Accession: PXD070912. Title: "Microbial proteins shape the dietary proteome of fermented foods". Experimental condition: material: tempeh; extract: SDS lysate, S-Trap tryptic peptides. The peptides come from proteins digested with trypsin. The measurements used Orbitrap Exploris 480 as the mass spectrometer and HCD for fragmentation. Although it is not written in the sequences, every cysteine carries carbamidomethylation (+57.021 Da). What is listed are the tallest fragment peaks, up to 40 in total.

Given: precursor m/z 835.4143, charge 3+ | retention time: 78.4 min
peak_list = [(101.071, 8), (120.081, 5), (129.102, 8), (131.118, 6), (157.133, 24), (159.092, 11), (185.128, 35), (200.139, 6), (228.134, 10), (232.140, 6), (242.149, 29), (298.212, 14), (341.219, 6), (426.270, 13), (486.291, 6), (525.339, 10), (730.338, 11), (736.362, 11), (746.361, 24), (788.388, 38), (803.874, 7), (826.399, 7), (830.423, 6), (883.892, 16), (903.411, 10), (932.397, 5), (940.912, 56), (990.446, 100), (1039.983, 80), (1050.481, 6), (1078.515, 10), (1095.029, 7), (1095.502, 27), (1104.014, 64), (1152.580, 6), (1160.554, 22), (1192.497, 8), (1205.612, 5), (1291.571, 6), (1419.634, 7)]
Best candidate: ALIQVVNCN[Deamidated]GERVFDGELQEGR
Confidence: 99%
Modifications: deamidation on N9; Chemical formula: C105H170N32O37S; Precursor error: +3.4 ppm; Matched intensity: 85%; Backbone bonds with an ion: 12 of 21; Observed mass: 2503.221 Da; Residues whose order the peaks leave open: A1-L2, G10-V13, G16-E20, G21-R22
What each peak is:
990.446 y17^2+
1039.983 y18^2+
1104.014 y19^2+
940.912 y16^2+
788.388 y7
185.128 b2
242.149 int. IQ
1095.502 y19-NH3^2+
157.133 a2
746.361 y13^2+
1160.554 y20^2+
883.892 y15^2+
298.212 b3
426.270 b4
903.411 y8
228.134 int. QV
525.339 b5
101.071 Imm-Q
803.874 y14^2+
1050.481 y9
341.219 int. IQV
200.139 int. QV-CO
232.140 y2
120.081 Imm-F
932.397 y16-NH3^2+